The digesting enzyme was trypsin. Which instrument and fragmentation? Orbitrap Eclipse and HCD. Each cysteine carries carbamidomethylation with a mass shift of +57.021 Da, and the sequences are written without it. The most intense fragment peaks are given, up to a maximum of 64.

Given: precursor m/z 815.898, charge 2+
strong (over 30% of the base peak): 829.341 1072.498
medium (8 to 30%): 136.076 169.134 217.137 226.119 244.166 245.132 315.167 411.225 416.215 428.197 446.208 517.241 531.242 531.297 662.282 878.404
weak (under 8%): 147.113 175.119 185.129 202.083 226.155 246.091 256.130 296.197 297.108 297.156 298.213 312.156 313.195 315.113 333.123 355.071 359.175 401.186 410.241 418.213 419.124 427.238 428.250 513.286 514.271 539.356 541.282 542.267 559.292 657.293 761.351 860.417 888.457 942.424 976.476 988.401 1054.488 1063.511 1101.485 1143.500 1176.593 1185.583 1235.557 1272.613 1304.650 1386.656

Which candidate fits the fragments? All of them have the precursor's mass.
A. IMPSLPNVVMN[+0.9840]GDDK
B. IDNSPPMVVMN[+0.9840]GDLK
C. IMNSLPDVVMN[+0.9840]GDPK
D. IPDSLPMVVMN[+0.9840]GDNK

Selected: C, IMNSLPDVVMN[+0.9840]GDPK. Per candidate, the matched b and y ions number 4 for A, 1 for B, 14 for C and 1 for D.

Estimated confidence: 99%
Annotated peaks:
ion	m/z
y1	147.113
NS internal	202.083
a2	217.137
y2-H2O	226.155
y2	244.166
b2	245.132
MN internal	246.091
NSL-H2O internal	297.156
PDV internal	312.156
MNS-H2O internal	315.113
NSL internal	315.167
MNS internal	333.123
b3	359.175
PDVV internal	411.225
y4	416.215
a4	418.213
MN[+0.9840]GD internal	419.124
b4-H2O	428.197
b4	446.208
y5	531.242
a5	531.297
b5-H2O	541.282
b5-NH3	542.267
b5	559.292
PDVVMN[+0.9840] internal	657.293
y6	662.282
y7	761.351
y8	860.417
y10-H2O	1054.488
y10	1072.498
y11	1185.583
y13	1386.656